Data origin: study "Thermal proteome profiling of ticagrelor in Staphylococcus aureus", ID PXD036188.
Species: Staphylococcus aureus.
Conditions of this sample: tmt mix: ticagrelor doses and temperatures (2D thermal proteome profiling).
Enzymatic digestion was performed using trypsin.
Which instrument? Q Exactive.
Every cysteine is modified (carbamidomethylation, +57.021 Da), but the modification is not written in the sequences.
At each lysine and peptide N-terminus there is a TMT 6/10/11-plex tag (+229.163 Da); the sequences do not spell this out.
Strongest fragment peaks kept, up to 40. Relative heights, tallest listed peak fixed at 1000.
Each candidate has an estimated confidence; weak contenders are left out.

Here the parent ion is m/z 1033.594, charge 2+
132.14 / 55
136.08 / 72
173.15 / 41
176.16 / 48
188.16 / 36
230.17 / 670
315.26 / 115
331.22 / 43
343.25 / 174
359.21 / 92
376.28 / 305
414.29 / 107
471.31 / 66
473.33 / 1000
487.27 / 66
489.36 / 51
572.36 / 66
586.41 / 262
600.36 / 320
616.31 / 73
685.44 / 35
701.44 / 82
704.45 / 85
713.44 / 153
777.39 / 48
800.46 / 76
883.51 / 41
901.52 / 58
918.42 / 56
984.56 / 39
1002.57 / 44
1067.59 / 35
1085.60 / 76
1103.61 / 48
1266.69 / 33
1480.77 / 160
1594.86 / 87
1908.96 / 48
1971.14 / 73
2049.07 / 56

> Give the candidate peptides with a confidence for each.
- IAGEISTTTYVDIPK [very high]

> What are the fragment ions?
[(136.08, "Imm-Y"), (230.17, "whole tag"), (315.26, "a1+"), (343.25, "b1+"), (376.28, "y1+"), (414.29, "b2+"), (471.31, "b3+"), (473.33, "y2+"), (572.36, "a4+"), (586.41, "y3+"), (600.36, "b4+"), (685.44, "a5+"), (701.44, "y4+"), (713.44, "b5+"), (883.51, "b7-H2O+"), (901.52, "b7+"), (984.56, "b8-H2O+"), (1002.57, "b8+"), (1085.60, "b9-H2O+"), (1103.61, "b9+"), (1480.77, "b12+")]

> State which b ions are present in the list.
b1, b2, b3, b4, b5, b7, b8, b9 and b12.

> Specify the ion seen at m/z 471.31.
At m/z 471.31: b3+, corresponding to the first 3 residues (IAG), charge 1+.

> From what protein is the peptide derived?
S-adenosylmethionine synthase (metK, P50307), residues 55 to 69 (shared; other genes: 3).

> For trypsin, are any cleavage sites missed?
No missed cleavages.